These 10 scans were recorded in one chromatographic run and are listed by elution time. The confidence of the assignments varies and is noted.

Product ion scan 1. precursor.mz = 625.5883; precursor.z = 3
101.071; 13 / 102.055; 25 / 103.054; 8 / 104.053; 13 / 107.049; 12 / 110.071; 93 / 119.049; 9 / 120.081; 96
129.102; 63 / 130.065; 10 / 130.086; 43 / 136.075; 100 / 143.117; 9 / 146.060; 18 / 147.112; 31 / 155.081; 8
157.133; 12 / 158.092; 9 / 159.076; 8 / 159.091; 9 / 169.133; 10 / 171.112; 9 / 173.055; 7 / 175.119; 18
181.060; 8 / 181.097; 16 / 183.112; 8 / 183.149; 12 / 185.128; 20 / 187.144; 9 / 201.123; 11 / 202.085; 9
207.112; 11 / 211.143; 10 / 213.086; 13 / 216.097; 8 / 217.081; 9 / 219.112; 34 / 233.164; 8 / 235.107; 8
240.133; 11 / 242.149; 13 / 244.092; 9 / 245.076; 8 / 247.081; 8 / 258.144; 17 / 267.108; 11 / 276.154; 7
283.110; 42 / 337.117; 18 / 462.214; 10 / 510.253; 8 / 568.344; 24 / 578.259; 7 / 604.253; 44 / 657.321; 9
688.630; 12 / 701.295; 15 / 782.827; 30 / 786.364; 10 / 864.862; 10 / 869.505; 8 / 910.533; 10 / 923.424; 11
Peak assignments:
| m/z | ion |
|---|---|
| 102.055 | immonium E |
| 104.053 | immonium M |
| 110.071 | immonium H |
| 120.081 | immonium F |
| 129.102 | y1-18 |
| 130.086 | y1-17 |
| 136.075 | immonium Y |
| 147.112 | y1 |
| 207.112 | int. FS-28 |
| 217.081 | int. N[Deamidated]E-28 |
| 235.107 | int. FS |
| 245.076 | int. N[Deamidated]E |
| 258.144 | y2-18 |
| 267.108 | int. HE |
| 276.154 | y2 |
| 283.110 | a2 |
| 462.214 | y7^2+ |
| 510.253 | y4 |
| 578.259 | y9^2+ |
| 657.321 | y5 |
| 786.364 | y6 |
| 923.424 | y7 |
Best match: M[Oxidation]YYN[Deamidated]ETMHEFSFEK selected as M+2, probable, 90%

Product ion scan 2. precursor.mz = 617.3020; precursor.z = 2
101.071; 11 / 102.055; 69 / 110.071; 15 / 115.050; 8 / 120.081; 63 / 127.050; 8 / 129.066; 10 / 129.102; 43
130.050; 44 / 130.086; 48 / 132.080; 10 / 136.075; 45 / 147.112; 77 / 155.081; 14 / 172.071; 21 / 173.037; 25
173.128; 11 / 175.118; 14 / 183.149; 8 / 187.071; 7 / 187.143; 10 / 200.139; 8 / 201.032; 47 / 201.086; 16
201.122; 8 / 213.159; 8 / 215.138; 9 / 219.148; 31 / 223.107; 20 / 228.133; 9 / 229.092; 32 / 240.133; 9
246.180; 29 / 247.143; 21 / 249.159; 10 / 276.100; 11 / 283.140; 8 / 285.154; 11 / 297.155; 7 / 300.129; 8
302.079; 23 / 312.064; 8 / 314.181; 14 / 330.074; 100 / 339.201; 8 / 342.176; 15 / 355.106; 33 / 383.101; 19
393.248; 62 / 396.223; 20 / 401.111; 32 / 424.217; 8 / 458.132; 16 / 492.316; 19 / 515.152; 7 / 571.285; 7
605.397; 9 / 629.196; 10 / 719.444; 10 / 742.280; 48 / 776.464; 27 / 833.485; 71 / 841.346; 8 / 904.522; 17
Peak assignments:
| m/z | ion |
|---|---|
| 101.071 | int. AG-28 |
| 102.055 | immonium E |
| 115.050 | int. GG |
| 120.081 | immonium F |
| 129.066 | int. AG |
| 129.102 | y1-18 |
| 130.086 | y1-17 |
| 147.112 | y1 |
| 172.071 | int. GN |
| 173.037 | a2 |
| 187.071 | int. GE |
| 200.139 | int. NL-28 |
| 201.032 | b2 |
| 201.086 | int. EA |
| 213.159 | int. LV |
| 219.148 | int. VF-28 |
| 228.133 | int. NL |
| 229.092 | int. GGN |
| 246.180 | y2 |
| 247.143 | int. VF |
| 285.154 | int. GNL |
| 300.129 | int. AGGN |
| 302.079 | a3 |
| 312.064 | b3-18 |
| 330.074 | b3 |
| 342.176 | int. GGNL |
| 383.101 | b4-18 |
| 393.248 | y3 |
| 401.111 | b4 |
| 458.132 | b5 |
| 492.316 | y4 |
| 515.152 | b6 |
| 605.397 | y5 |
| 629.196 | b7 |
| 719.444 | y6 |
| 742.280 | b8 |
| 776.464 | y7 |
| 833.485 | y8 |
| 841.346 | b9 |
| 904.522 | y9 |
Best match: C[Pyro-carbamidomethyl]GEAGGNLVFVK, likely, 75%; or none of these, unlikely, 25%

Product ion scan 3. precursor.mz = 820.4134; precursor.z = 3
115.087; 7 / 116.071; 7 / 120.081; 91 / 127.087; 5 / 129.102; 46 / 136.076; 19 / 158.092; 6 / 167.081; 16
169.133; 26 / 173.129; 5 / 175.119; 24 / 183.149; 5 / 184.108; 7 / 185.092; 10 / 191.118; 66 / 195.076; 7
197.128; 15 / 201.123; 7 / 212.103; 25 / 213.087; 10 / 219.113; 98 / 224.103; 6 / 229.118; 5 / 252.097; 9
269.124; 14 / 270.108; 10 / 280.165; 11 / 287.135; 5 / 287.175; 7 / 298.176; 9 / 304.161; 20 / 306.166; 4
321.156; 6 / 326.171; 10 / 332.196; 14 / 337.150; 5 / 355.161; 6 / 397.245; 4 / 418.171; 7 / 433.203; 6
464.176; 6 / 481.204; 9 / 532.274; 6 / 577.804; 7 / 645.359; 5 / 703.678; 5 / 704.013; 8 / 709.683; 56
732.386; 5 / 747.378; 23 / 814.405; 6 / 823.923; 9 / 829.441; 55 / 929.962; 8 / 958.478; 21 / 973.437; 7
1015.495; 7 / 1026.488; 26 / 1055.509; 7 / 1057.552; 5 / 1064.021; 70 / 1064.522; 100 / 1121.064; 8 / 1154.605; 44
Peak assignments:
| m/z | ion |
|---|---|
| 120.081 | immonium F |
| 136.076 | immonium Y |
| 158.092 | y1-17 |
| 167.081 | int. PS-18 |
| 169.133 | int. PV-28 |
| 173.129 | int. SL-28 |
| 175.119 | y1 |
| 184.108 | int. PN-28 |
| 185.092 | int. PS |
| 191.118 | a2 |
| 197.128 | int. PV |
| 201.123 | int. SL |
| 212.103 | int. PN |
| 213.087 | int. PD |
| 219.113 | b2 |
| 229.118 | int. VE |
| 269.124 | int. PNG |
| 270.108 | int. GPD |
| 280.165 | int. PSL-18 |
| 287.135 | y2-17 |
| 298.176 | int. PSL |
| 304.161 | y2 |
| 326.171 | int. PVE |
| 332.196 | b3 |
| 397.245 | int. PSLV |
| 433.203 | y3 |
| 481.204 | int. PNGPD |
| 532.274 | y4 |
| 577.804 | y10^2+ |
| 645.359 | y5 |
| 709.683 | y20^3+ |
| 732.386 | y6 |
| 747.378 | y21^3+ |
| 814.405 | precursor-17^3+ |
| 823.923 | y15^2+ |
| 829.441 | y7 |
| 929.962 | y17^2+ |
| 958.478 | y8 |
| 1015.495 | y19^2+ |
| 1055.509 | y20-17^2+ |
| 1057.552 | y9 |
| 1064.021 | y20^2+ |
| 1064.522 | y20^2+ isotope |
| 1154.605 | y10 |
Best match: FALPNGPDGSGYKPVEPSLVEER selected as M+1, confident, 99%

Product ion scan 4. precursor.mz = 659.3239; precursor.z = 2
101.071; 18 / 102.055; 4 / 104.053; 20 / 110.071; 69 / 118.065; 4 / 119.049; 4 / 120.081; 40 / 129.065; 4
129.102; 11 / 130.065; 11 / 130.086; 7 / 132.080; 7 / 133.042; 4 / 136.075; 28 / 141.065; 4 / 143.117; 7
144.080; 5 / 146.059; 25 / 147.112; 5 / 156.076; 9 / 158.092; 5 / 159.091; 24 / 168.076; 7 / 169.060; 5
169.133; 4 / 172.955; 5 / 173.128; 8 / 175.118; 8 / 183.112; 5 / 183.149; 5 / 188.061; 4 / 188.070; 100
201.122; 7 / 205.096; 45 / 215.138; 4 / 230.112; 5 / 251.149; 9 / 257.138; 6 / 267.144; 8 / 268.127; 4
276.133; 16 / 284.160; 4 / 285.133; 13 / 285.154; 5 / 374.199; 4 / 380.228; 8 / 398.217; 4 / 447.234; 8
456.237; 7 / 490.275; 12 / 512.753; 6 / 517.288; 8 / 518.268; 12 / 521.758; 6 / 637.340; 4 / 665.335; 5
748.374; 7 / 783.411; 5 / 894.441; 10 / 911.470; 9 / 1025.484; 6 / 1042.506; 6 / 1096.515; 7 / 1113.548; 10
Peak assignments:
| m/z | ion |
|---|---|
| 101.071 | a1 |
| 104.053 | immonium M |
| 110.071 | immonium H |
| 120.081 | immonium F |
| 158.092 | a2 |
| 159.091 | immonium W |
| 168.076 | b2-18 |
| 169.060 | b2-17 |
| 205.096 | y1 |
| 230.112 | int. TQ |
| 251.149 | int. LH |
| 257.138 | int. HF-28 |
| 267.144 | b3-18 |
| 268.127 | b3-17 |
| 276.133 | y2 |
| 285.133 | int. HF |
| 285.154 | b3 |
| 380.228 | b4-18 |
| 398.217 | int. LHF |
| 447.234 | b8-18^2+ |
| 456.237 | b8^2+ |
| 512.753 | b9-18^2+ |
| 517.288 | b5-18 |
| 518.268 | b5-17 |
| 521.758 | b9^2+ |
| 665.335 | b6-17 |
| 783.411 | b7 |
| 894.441 | b8-17 |
| 911.470 | b8 |
| 1025.484 | b9-17 |
| 1042.506 | b9 |
| 1096.515 | b10-17 |
| 1113.548 | b10 |
Best match: QGVLHFTQMAW, confident, 99%

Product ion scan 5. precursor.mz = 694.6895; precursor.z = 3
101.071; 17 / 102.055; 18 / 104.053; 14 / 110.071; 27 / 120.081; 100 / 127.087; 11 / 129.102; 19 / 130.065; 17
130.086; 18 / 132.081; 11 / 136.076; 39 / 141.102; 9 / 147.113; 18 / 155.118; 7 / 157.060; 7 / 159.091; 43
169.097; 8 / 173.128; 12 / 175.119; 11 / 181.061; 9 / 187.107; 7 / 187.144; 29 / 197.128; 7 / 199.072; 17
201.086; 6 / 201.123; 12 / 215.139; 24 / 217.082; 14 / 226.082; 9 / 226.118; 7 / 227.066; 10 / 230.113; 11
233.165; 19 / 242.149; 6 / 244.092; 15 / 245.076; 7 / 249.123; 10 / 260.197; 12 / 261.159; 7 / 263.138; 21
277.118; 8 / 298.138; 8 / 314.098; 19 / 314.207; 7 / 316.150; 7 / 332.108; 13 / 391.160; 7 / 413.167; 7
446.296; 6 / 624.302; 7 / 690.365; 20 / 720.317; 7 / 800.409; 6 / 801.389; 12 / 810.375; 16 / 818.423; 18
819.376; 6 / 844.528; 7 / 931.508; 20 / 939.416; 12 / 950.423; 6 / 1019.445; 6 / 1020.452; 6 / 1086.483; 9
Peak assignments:
| m/z | ion |
|---|---|
| 101.071 | immonium Q |
| 102.055 | immonium E |
| 104.053 | immonium M |
| 120.081 | immonium F |
| 129.102 | y1-18 |
| 130.086 | y1-17 |
| 147.113 | y1 |
| 215.139 | y4-17^2+ |
| 233.165 | a2 |
| 260.197 | y2 |
| 261.159 | b2 |
| 298.138 | int. SEV-18 |
| 314.098 | int. DSE-18 |
| 314.207 | int. SLL |
| 316.150 | int. SEV |
| 332.108 | int. DSE |
| 391.160 | int. FQD |
| 446.296 | y4 |
| 690.365 | y6 |
| 720.317 | b6 |
| 800.409 | y7-18 |
| 818.423 | y7 |
| 931.508 | y8 |
| 950.423 | b8 |
| 1019.445 | b9-18 |
| 1020.452 | b9-18 isotope |
Best match: IFQDSEVMSLLQDESVLK selected as M+1, confident, 99%
Protein match: TPR_REGION domain-containing protein (Bma-hip-1, A0A4E9F4S3) | Protein's organism: Brugia malayi

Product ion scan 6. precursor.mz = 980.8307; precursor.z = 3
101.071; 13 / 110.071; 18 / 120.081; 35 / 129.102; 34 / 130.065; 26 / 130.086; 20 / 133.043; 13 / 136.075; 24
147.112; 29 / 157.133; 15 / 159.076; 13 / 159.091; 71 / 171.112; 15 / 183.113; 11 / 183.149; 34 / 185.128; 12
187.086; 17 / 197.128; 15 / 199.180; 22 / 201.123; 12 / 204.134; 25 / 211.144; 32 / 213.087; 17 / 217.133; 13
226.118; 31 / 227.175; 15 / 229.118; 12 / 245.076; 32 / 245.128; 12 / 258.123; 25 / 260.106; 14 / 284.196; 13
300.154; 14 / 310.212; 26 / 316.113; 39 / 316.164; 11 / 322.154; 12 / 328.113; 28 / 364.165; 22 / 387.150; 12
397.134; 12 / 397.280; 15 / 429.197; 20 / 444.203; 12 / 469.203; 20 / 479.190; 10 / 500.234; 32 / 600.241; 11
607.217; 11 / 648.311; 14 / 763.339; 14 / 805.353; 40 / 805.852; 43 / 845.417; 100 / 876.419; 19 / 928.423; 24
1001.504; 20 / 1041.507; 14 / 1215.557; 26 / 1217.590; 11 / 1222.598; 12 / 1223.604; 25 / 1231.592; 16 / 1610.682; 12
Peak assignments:
| m/z | ion |
|---|---|
| 101.071 | immonium Q |
| 129.102 | y1-18 |
| 130.086 | y1-17 |
| 133.043 | immonium C(cam) |
| 147.112 | y1 |
| 157.133 | a2 |
| 185.128 | b2 |
| 300.154 | b3 |
| 310.212 | int. PLV |
| 316.113 | int. DEA |
| 429.197 | b4 |
| 469.203 | int. PQQD |
| 500.234 | b5 |
| 600.241 | int. PQQDM |
| 845.417 | y7 |
| 928.423 | b9 |
| 1001.504 | y9 |
| 1041.507 | b10 |
| 1231.592 | y11 |
Best match: AIDEAIDAEIPLVVC[Carbamidomethyl]VTEGVPQQDMVK selected as M+1, probable, 90%
Protein match: Succinate--CoA ligase [ADP/GDP-forming] subunit alpha, mitochondrial (Bm13824, A0A1I9GBB4) | Protein's organism: Brugia malayi

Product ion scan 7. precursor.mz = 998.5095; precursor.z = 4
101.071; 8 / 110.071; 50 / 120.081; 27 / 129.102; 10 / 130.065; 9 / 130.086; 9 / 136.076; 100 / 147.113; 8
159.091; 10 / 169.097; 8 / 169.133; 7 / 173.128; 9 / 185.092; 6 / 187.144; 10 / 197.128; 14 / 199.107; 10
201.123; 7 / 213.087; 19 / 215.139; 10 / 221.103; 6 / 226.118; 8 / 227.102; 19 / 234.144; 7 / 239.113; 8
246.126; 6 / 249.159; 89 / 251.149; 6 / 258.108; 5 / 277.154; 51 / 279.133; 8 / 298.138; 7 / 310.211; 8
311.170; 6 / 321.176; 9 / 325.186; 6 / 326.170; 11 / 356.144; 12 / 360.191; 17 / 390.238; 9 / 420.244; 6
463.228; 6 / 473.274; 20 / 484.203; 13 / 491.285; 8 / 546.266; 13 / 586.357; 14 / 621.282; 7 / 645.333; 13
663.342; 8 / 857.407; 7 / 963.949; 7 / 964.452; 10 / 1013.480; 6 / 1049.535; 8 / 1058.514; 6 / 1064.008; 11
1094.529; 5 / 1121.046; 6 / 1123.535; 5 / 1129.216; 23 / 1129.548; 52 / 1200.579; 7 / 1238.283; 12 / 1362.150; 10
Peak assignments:
| m/z | ion |
|---|---|
| 101.071 | immonium Q |
| 110.071 | immonium H |
| 120.081 | immonium F |
| 129.102 | y1-18 |
| 130.086 | y1-17 |
| 136.076 | immonium Y |
| 147.113 | y1 |
| 169.133 | int. VP-28 |
| 173.128 | int. TV-28 |
| 185.092 | int. PD-28 |
| 187.144 | int. LT-28 |
| 197.128 | int. VP |
| 199.107 | int. PE-28 |
| 201.123 | int. TV |
| 213.087 | int. PD |
| 215.139 | int. LT |
| 221.103 | int. HT-18 |
| 227.102 | int. PE |
| 234.144 | y2 |
| 239.113 | int. HT |
| 249.159 | a2 |
| 251.149 | int. IH |
| 258.108 | int. EQ |
| 277.154 | b2 |
| 321.176 | y3 |
| 326.170 | int. IPD |
| 356.144 | int. PEE |
| 390.238 | b3 |
| 420.244 | y4 |
| 463.228 | int. PDIH |
| 473.274 | b4-18 |
| 484.203 | int. PEEQ |
| 491.285 | b4 |
| 586.357 | b5-18 |
| 663.342 | int. PDIHTV |
| 857.407 | y8 |
| 963.949 | y17^2+ |
| 964.452 | y17^2+ isotope |
| 1013.480 | y18^2+ |
| 1058.514 | y28^3+ |
| 1064.008 | y19^2+ |
| 1129.216 | y30^3+ |
| 1129.548 | y30^3+ isotope |
| 1200.579 | y32^3+ |
| 1238.283 | y33^3+ |
| 1362.150 | y24^2+ |
Best match: LYLTIPDIHTVPEEQITVNFTENEVHVNAHDVSSK selected as M+2, probable, 90%
Protein match: Bm9133 (Bm9133, A0A0J9XLH0) | Protein's organism: Brugia malayi

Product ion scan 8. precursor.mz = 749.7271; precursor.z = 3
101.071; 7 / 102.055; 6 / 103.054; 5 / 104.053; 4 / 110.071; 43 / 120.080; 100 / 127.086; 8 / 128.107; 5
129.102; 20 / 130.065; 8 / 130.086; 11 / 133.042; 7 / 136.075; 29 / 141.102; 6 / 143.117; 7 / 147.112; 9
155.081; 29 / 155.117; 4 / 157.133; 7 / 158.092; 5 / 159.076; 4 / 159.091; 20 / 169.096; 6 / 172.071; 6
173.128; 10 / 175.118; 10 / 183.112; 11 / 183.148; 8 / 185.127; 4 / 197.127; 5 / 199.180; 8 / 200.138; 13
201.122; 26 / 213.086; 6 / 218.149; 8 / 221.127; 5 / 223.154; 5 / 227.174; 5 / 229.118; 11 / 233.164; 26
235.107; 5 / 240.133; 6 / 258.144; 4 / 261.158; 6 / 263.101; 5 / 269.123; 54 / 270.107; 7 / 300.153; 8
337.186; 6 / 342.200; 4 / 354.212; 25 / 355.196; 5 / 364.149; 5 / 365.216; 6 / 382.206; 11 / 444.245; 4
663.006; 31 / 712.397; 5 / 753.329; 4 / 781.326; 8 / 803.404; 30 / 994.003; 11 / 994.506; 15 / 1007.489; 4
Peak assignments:
| m/z | ion |
|---|---|
| 110.071 | immonium H |
| 120.080 | immonium F |
| 127.086 | int. PG-28 |
| 129.102 | y1-18 |
| 130.086 | y1-17 |
| 133.042 | immonium C(cam) |
| 136.075 | immonium Y |
| 147.112 | y1 |
| 155.081 | int. PG |
| 172.071 | int. GN |
| 183.112 | y3^2+ |
| 199.180 | int. IL-28 |
| 200.138 | y2-18 |
| 201.122 | y2-17 |
| 213.086 | int. PN[Deamidated] |
| 218.149 | y2 |
| 227.174 | int. IL |
| 233.164 | a2 |
| 235.107 | int. YA |
| 261.158 | b2 |
| 269.123 | int. PGN |
| 270.107 | int. PN[Deamidated]G |
| 365.216 | y3 |
| 382.206 | int. LPGN |
| 663.006 | y18^3+ |
| 712.397 | y6 |
| 803.404 | y14^2+ |
| 994.003 | y18^2+ |
| 994.506 | y18^2+ isotope |
Best match: FLPGNIPN[Deamidated]GLC[Carbamidomethyl]THILYAFAK, likely, 65%; or none of these, unlikely, 35%

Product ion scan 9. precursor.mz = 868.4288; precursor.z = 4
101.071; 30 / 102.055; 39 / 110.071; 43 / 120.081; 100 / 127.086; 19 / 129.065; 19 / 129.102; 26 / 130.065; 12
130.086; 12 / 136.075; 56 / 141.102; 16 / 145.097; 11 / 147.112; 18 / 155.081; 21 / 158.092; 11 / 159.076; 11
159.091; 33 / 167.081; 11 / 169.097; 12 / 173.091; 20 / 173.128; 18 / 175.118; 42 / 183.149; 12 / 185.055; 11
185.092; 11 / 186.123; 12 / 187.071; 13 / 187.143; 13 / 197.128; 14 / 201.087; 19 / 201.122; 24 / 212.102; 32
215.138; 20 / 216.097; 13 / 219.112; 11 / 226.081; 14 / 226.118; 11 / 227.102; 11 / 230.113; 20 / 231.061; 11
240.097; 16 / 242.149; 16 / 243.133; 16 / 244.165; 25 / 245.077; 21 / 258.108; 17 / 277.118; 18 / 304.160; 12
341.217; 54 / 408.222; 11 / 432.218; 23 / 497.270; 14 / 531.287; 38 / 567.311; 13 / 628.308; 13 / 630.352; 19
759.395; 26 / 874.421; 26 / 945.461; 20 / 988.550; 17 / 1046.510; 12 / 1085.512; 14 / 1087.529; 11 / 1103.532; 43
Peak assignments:
| m/z | ion |
|---|---|
| 101.071 | immonium Q |
| 102.055 | immonium E |
| 120.081 | immonium F |
| 145.097 | a2 |
| 155.081 | b2-18 |
| 158.092 | y1-17 |
| 173.091 | b2 |
| 175.118 | y1 |
| 212.102 | b3-18 |
| 230.113 | b3 |
| 240.097 | int. EGA-18 |
| 258.108 | int. EGA |
| 304.160 | y2 |
| 432.218 | y3 |
| 497.270 | b6-18 |
| 531.287 | y4 |
| 628.308 | b7-18 |
| 630.352 | y5 |
| 759.395 | y6 |
| 874.421 | y7 |
| 945.461 | y8 |
| 1046.510 | y9 |
| 1085.512 | y10-18 |
| 1103.532 | y10 |
Best match: ATGATLMSSLATLEGAEAFESSQLGTADEVVQER selected as M+1, probable, 90%
Protein match: T-complex protein 1 subunit alpha (Bma-cct-1, A0A0K0JJG4) | Protein's organism: Brugia malayi

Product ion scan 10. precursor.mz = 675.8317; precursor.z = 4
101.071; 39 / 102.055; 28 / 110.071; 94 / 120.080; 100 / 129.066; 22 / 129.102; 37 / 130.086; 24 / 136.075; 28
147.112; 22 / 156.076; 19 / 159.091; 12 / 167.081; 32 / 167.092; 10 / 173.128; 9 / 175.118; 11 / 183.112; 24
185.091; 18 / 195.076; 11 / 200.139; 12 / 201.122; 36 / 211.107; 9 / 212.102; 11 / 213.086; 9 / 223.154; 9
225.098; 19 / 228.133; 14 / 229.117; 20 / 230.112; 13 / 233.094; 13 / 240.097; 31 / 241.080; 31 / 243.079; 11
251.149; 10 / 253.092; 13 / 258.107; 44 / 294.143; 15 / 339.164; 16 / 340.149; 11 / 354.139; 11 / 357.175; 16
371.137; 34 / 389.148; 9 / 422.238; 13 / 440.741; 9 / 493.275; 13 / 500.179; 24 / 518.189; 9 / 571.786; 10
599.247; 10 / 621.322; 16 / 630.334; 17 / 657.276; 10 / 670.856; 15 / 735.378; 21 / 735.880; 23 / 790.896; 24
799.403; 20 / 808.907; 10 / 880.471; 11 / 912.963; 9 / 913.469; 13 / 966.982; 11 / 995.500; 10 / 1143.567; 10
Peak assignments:
| m/z | ion |
|---|---|
| 101.071 | immonium Q |
| 102.055 | a1 |
| 110.071 | immonium H |
| 120.080 | immonium F |
| 129.066 | int. AG |
| 129.102 | y1-18 |
| 130.086 | y1-17 |
| 147.112 | y1 |
| 183.112 | y3^2+ |
| 200.139 | int. NL-28 |
| 201.122 | int. EV-28 |
| 211.107 | int. EV-18 |
| 223.154 | int. HL-28 |
| 225.098 | int. DH-28 |
| 228.133 | int. NL |
| 229.117 | int. EV |
| 230.112 | int. QE-28 |
| 233.094 | a2 |
| 240.097 | int. QE-18 |
| 243.079 | b2-18 |
| 251.149 | int. HL |
| 253.092 | int. DH |
| 258.107 | int. QE |
| 339.164 | int. QEV-18 |
| 357.175 | int. QEV |
| 371.137 | b3-18 |
| 389.148 | b3 |
| 422.238 | y4 |
| 440.741 | y8^2+ |
| 493.275 | y5 |
| 500.179 | b4-18 |
| 518.189 | b4 |
| 571.786 | y10^2+ |
| 599.247 | b5-18 |
| 621.322 | y11^2+ |
| 630.334 | y6 |
| 670.856 | y12^2+ |
| 735.378 | y13^2+ |
| 735.880 | y13^2+ isotope |
| 790.896 | y14-17^2+ |
| 799.403 | y14^2+ |
| 880.471 | y8 |
| 912.963 | y16^2+ |
| 913.469 | y16^2+ isotope |
| 995.500 | y9 |
Best match: EMQEVEQNLQEVVFDHLHAGAFK selected as M+2, probable, 95%
Protein match: Mitochondrial-processing peptidase subunit beta (bma-mppb-1, A0A1P6BLX7) | Protein's organism: Brugia malayi

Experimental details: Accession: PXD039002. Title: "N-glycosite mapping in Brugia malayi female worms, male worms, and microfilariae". Sample organism: Brugia malayi. The sample: material: microfilariae; time: microfilariae; treatment: PNGase F deglycosylation in 18O water; extract: total tryptic peptides (no enrichment). Digestion enzyme: trypsin. Note that the data were acquired on Q Exactive with HCD fragmentation.